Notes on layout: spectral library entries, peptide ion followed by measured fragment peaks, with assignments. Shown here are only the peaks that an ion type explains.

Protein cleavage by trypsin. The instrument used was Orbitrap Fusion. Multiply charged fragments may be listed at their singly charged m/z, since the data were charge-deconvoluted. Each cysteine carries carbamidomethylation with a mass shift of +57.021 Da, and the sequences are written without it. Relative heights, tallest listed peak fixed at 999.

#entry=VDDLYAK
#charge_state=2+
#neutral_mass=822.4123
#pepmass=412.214
Mass, I, Ion
129.102, 999, y1-H2O
130.086, 315, y1-NH3
136.075, 500, Imm-Y
147.113, 426, y1
187.107, 265, a2
215.103, 100, b2
218.150, 510, y2
344.146, 278, internal DDL
381.213, 283, y3
494.299, 216, y4
609.320, 112, y5
724.347, 645, y6
//
Chance of being right: 0.99

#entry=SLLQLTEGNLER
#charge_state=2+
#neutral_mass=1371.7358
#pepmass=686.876
Mass, I, Ion
101.071, 201, Imm-Q
173.129, 705, a2
175.120, 233, y1
201.123, 882, b2
314.206, 249, b3
442.267, 69, b4
521.273, 58, y9-H2O++
588.311, 403, y5
717.351, 241, y6
818.402, 999, y7
931.484, 953, y8
1042.513, 136, y9-NH3
1059.540, 413, y9
//
Chance of being right: 0.99

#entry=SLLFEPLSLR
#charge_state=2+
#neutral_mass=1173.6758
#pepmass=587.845
Mass, I, Ion
120.081, 343, Imm-F
173.128, 999, a2
175.120, 120, y1
201.123, 779, b2
314.206, 122, b3
585.372, 815, y5
714.413, 325, y6
861.479, 879, y7
974.558, 284, y8
//
Chance of being right: 0.99

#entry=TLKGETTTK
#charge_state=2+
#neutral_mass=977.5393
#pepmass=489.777
Mass, I, Ion
129.102, 751, y1-H2O
130.086, 87, y1-NH3
147.113, 109, y1
187.144, 999, a2
203.103, 11, internal TT
215.139, 119, b2
230.151, 22, y2-H2O
242.187, 32, internal LK
248.161, 93, y2
349.209, 29, y3
416.212, 12, internal KGET
450.256, 63, y4
480.774, 16, parent-H2O++
579.296, 18, y5
618.311, 54, y6-H2O
636.320, 497, y6
746.401, 52, y7-H2O
747.391, 94, y7-NH3
764.415, 775, y7
877.498, 76, y8
978.550, 188, parent
//
Chance of being right: 0.99